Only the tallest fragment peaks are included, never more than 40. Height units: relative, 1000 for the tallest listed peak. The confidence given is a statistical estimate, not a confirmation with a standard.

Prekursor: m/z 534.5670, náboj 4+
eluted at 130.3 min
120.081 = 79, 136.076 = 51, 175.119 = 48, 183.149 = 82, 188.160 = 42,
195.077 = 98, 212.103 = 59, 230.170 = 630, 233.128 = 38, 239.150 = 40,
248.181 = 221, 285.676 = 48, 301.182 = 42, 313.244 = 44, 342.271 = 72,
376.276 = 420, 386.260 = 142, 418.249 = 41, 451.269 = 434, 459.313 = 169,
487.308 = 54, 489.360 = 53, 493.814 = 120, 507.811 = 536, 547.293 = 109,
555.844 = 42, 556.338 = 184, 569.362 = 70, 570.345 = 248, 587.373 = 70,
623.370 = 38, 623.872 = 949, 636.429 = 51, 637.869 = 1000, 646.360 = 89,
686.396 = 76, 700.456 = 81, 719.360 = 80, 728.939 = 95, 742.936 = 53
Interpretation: (tmt)-TSEVVRLPYPLQM(ox)K(tmt) [0.90]
Chemical formula: C91[13C]8H165N21[15N]2O26S | Taxon: Homo sapiens | Order not shown by the fragments: T1-S2, V5-R6, Q12-M13
Annotation: 136.076: Y immonium, 230.170: cleaved tag, 376.276: y1, 418.249: b2, 451.269: b6++, 459.313: y2-CH4SO, 507.811: b7++, 547.293: b3, 556.338: b8++, 587.373: y3-CH4SO, 637.869: b9++, 646.360: b4, 686.396: b10++, 700.456: y4-CH4SO, 742.936: b11++

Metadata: Taxonomy: Homo sapiens. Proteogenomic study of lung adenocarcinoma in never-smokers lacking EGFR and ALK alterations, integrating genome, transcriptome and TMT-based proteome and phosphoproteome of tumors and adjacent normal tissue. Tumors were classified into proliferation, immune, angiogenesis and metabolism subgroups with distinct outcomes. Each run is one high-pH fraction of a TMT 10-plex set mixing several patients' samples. The sample: material: lung tissue; clinical group: never-smoker lung adenocarcinoma without EGFR or ALK alteration; extract: tryptic peptides, high-pH reversed-phase fraction, global proteome; fraction: 19. Proteolytic enzyme: trypsin. Fragmentation: HCD; instrument: Q Exactive.